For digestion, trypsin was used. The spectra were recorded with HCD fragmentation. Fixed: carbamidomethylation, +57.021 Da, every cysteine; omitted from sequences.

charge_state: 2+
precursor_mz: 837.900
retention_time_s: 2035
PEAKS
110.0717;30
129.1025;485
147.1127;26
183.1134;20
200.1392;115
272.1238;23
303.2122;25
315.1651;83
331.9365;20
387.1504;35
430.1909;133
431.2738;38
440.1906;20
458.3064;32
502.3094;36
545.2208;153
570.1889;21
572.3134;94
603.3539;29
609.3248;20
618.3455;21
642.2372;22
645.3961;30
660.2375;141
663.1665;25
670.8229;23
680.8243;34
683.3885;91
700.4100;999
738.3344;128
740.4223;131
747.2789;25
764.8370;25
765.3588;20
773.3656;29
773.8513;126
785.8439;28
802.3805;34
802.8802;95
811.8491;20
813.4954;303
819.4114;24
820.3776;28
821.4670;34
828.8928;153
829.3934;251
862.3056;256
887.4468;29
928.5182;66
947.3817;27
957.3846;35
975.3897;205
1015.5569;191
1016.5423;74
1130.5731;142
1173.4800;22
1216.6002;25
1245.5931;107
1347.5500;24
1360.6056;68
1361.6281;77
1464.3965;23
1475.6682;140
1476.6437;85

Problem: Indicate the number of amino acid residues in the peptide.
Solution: 15 amino acid residues.

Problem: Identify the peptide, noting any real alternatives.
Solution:
  AKDDDDSDIPTAQRK [high]

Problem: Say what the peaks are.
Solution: y1 (147.1127) | y2 (303.2122) | y3 (431.2738) | y4 (502.3094) | y5 (603.3539) | y6 (700.4100) | y7 (813.4954) | y8 (928.5182) | y9 (1015.5569) | y10 (1130.5731) | y11 (1245.5931) | y12 2+ (680.8243) | y13 (1475.6682) | y13 2+ (738.3344) | y14 2+ (802.3805) | b2 (200.1392) | b3 (315.1651) | b4 (430.1909) | b5 (545.2208) | b6 (660.2375) | b7 (747.2789) | b8 (862.3056) | b9 (975.3897) | b11 (1173.4800) | b14 2+ (764.8370) | y1-H2O (129.1025) | y6-NH3 (683.3885) | b2-NH3 (183.1134) | b6-H2O (642.2372) | b9-H2O (957.3846) | parent-H2O 2+ (828.8928) | parent-NH3 2+ (829.3934)

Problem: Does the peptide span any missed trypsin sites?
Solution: 2, after K2 and R14.

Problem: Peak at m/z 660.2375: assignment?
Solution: The peak at m/z 660.2375 belongs to b6, i.e. the first 6 residues (AKDDDD), charge 1+.